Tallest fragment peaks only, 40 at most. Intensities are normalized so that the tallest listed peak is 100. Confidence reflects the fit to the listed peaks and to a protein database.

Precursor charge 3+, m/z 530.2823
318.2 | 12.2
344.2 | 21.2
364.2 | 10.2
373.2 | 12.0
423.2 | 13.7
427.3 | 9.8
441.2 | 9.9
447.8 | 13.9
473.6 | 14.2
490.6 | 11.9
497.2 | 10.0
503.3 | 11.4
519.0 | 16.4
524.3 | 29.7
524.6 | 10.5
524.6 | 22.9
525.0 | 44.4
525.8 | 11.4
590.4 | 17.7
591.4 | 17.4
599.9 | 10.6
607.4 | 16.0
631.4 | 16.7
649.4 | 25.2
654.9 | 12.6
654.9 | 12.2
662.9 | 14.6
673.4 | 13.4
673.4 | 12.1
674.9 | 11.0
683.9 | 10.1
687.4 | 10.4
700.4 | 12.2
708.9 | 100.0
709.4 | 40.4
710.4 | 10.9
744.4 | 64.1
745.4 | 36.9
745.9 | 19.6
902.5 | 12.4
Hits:
* TATQKTVDGPSGKLW | 99%
Formula: C70H113N19O23
Error: -0.4 ppm
Intensity explained: 41%
Cleavages seen: 7 of 14
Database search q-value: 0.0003
Source protein: Glyceraldehyde-3-phosphate dehydrogenase (GAPDH, P04406)
Protein positions: 182-196
Precursor neutral mass: 1587.825 Da
Specificity: one end was not made by the enzyme
Peak labels: 318.2 is y2, 344.2 is y6(2+), 423.2 is b8(2+), 503.3 is y4, 524.3 is precursor-H2O(3+), 590.4 is y5, 631.4 is b6, 683.9 is b14-H2O(2+), 687.4 is y6, 708.9 is y13(2+), 744.4 is y7 or y14(2+), 902.5 is b9

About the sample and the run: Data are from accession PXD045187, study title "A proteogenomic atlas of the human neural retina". The sample was sourced from Homo sapiens. Experimental condition: material: neural retina; clinical group: healthy (no visual impairment). The proteins had been digested by chymotrypsin. Spectrometer: timsTOF Pro 2. Fragment masses are of low resolution, good to about 0.5 m/z.